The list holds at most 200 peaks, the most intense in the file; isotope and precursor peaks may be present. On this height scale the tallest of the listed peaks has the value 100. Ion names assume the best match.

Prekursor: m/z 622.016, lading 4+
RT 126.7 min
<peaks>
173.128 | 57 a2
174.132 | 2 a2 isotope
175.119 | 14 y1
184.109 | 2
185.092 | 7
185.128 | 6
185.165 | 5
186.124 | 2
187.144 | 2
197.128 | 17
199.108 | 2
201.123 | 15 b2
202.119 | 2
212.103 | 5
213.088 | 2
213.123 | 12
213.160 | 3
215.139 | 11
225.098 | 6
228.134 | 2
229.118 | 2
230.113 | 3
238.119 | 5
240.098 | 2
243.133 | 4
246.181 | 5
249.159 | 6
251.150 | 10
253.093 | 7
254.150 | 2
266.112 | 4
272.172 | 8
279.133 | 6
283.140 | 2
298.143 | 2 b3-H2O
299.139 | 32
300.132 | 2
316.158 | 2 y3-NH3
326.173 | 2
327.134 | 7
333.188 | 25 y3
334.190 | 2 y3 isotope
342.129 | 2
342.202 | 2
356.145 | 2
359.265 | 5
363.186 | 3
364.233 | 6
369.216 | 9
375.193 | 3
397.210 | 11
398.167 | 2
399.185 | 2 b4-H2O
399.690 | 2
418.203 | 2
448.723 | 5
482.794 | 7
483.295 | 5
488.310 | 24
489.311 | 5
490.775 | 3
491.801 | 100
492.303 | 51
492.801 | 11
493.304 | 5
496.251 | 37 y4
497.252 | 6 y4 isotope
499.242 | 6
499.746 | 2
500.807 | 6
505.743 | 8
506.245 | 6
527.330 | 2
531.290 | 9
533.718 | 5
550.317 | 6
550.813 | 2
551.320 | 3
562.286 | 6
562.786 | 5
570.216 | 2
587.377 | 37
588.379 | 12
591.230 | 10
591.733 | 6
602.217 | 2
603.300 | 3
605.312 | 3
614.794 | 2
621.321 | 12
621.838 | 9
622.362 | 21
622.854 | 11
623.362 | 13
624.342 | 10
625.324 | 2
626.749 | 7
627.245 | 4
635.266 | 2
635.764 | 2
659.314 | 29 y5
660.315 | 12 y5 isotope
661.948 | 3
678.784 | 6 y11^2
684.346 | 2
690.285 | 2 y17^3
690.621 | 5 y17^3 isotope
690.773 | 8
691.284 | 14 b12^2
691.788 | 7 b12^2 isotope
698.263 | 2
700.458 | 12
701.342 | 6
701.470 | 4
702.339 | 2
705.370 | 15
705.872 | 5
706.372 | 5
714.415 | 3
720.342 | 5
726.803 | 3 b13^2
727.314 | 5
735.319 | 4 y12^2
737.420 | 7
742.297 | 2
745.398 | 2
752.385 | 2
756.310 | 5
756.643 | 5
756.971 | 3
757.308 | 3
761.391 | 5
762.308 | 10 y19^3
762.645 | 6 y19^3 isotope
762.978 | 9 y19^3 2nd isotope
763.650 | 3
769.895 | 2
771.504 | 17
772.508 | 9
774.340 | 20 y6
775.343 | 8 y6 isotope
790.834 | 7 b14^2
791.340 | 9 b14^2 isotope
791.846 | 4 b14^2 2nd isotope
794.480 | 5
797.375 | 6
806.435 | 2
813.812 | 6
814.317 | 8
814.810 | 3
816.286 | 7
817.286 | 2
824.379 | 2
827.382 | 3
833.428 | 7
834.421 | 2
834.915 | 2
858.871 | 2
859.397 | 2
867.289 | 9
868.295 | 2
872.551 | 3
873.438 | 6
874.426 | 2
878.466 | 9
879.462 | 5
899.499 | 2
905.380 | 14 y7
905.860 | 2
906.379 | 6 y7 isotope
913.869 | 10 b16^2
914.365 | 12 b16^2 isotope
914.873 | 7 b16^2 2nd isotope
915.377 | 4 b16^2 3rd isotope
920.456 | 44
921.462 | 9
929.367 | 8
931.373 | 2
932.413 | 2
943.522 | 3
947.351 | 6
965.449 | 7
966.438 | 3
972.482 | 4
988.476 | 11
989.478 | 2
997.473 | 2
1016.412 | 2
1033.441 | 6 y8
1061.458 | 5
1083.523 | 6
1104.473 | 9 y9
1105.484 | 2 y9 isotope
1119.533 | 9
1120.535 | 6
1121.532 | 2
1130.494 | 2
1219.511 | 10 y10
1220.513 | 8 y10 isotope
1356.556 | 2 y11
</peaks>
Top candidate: TVDTSHEDMIHDAQMDYYGTR (prob. 0.99)
Mods: none
Theoretical neutral mass: 2484.0322 Da
Protein match: Protein SEC13 homolog (SEC13, P55735)
Taxon: Homo sapiens

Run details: Taxonomy: Homo sapiens. The experiment used HCD for fragmentation.